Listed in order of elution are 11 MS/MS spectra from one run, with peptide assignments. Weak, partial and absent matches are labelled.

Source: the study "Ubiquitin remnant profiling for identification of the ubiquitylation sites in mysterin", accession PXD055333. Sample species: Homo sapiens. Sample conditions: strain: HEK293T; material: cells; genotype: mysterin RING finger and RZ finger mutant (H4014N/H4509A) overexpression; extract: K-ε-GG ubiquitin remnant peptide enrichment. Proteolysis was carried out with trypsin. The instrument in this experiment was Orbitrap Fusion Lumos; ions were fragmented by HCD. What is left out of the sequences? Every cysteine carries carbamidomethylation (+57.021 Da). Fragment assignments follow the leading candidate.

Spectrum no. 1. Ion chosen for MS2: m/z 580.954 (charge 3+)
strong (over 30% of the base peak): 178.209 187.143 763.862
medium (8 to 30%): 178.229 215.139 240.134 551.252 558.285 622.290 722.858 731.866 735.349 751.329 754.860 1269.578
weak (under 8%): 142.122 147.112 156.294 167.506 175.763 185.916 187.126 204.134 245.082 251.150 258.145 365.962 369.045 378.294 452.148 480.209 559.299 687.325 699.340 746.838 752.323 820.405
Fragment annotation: 147.112 -> y1, 204.134 -> y2, 480.209 -> y4, 551.252 -> y5, 622.290 -> y6, 751.329 -> y7, 1269.578 -> y10, 699.340 -> y11++, 763.862 -> y12++, 820.405 -> y13++, 215.139 -> b2, 558.285 -> y6-CH4SO, 731.866 -> y12-CH4SO++, 754.860 -> y12-H2O++, 687.325 -> b11-NH3++, 187.143 -> a2, 240.134 -> EK-H2O internal, 258.145 -> EK internal
ID: TIEKFEK(gg)EAAEM(ox)GK 90%; TIEK(gg)FEKEAAEM(ox)GK 5%
Too few site-determining ions to place the modification firmly.

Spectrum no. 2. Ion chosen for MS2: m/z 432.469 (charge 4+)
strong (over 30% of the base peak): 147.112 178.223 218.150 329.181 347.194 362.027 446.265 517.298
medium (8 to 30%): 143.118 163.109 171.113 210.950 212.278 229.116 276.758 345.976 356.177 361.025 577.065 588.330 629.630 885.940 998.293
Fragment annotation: 147.112 -> y1, 218.150 -> y2, 347.194 -> y3, 446.265 -> y4, 517.298 -> y5, 588.330 -> y6, 329.181 -> y3-H2O, 143.118 -> AV-CO internal, 171.113 -> AV internal, 229.116 -> VE internal
ID: GAFHTK(gg)GYYAAVEAK 90%

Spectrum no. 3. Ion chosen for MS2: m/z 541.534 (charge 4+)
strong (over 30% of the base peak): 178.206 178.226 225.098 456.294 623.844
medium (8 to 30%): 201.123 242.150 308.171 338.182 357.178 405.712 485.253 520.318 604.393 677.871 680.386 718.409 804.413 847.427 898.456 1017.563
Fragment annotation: 718.409 -> y7, 1017.563 -> y9, 623.844 -> y11++, 680.386 -> y12++, 847.427 -> y15++, 242.150 -> b2, 357.178 -> b3
ID: LQDLSSCITQGK(gg)DAAVSKK 85%

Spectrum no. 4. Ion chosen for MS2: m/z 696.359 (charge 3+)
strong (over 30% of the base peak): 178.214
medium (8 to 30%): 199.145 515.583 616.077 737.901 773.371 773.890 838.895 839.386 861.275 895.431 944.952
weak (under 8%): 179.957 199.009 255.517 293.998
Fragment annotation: 773.371 -> y13++, 838.895 -> y14++, 895.431 -> y15++, 944.952 -> y16++, 199.145 -> b2
ID: VVVLMGSTSDLGHCEK(gg)IK 50%; VVVLMGSTSDLGHCEKIK(gg) 10%
Too few site-determining ions to place the modification firmly.

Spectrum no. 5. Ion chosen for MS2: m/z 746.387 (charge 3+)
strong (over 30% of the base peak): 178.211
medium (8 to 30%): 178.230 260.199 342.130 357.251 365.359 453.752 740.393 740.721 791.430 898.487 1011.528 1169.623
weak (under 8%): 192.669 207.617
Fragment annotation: 260.199 -> y2, 357.251 -> y3, 791.430 -> y12++, 898.487 -> y14++, 1011.528 -> y16++, 740.393 -> parent-H2O+++, 740.721 -> parent-NH3+++, 342.130 -> PED internal
ID: QSPEDVYFSKSEQLK(gg)PLK 45%; QSPEDVYFSK(gg)SEQLKPLK 45%
Too few site-determining ions to place the modification firmly.

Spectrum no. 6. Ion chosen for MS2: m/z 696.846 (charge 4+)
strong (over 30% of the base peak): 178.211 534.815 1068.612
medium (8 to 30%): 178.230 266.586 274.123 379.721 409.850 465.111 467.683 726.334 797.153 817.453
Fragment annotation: 1068.612 -> y9, 534.815 -> y9++, 274.123 -> b2, 726.334 -> b6
ID: ICSHEVPSCPICLYPPTAAK(gg)ITR 60%

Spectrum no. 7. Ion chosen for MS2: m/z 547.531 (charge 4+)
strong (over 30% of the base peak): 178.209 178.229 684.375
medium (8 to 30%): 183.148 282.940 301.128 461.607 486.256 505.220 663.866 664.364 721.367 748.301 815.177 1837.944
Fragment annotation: 721.367 -> y6, 486.256 -> y8++, 663.866 -> y10++, 301.128 -> b2, 505.220 -> b4, 748.301 -> b6, 664.364 -> y10++ M+1
ID: HYGFNEILK(gg)HINELSMK 90%

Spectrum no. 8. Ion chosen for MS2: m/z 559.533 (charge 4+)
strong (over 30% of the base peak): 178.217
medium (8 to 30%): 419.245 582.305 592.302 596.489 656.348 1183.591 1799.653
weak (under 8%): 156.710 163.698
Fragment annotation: 419.245 -> y3, 582.305 -> y4, 1183.591 -> y8, 592.302 -> y8++, 656.348 -> y9++
ID: NCFFEIIKPFDK(gg)YIMR 90%

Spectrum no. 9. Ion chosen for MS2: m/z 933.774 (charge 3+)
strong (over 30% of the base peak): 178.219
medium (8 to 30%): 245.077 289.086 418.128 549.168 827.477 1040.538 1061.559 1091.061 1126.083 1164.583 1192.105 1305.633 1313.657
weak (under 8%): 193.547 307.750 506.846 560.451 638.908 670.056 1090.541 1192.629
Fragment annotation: 1164.583 -> y9, 1090.541 -> y18++, 1126.083 -> y19++, 1313.657 -> y22++, 289.086 -> b2, 418.128 -> b3, 549.168 -> b4
ID: (ac)-MDEMATTQISKDELDELK(gg)EAFAK 75%; (ac)-MDEMATTQISK(gg)DELDELKEAFAK 10%
Too few site-determining ions to place the modification firmly.

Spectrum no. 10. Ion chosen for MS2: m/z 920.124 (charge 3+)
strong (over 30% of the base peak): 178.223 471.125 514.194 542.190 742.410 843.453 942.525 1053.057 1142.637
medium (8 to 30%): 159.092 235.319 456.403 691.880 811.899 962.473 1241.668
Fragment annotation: 742.410 -> y6, 843.453 -> y7, 942.525 -> y8, 1142.637 -> y10, 542.190 -> b4, 514.194 -> a4, 159.092 -> imm. W
ID: (pyro)-QDEWIKFDDDK(gg)VSIVTPEDILR 40%; (pyro)-QDEWIK(gg)FDDDKVSIVTPEDILR 20%
Too few site-determining ions to place the modification firmly.

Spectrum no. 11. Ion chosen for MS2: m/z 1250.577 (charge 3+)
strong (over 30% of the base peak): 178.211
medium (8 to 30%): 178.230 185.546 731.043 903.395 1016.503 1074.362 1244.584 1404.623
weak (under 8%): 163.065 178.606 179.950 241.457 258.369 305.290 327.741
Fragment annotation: 903.395 -> y8, 1016.503 -> y9, 1244.584 -> y11, 1404.623 -> y12
ID: IEK(gg)ATDGSLQSEDWALNMEICDIINETEEGPK 60%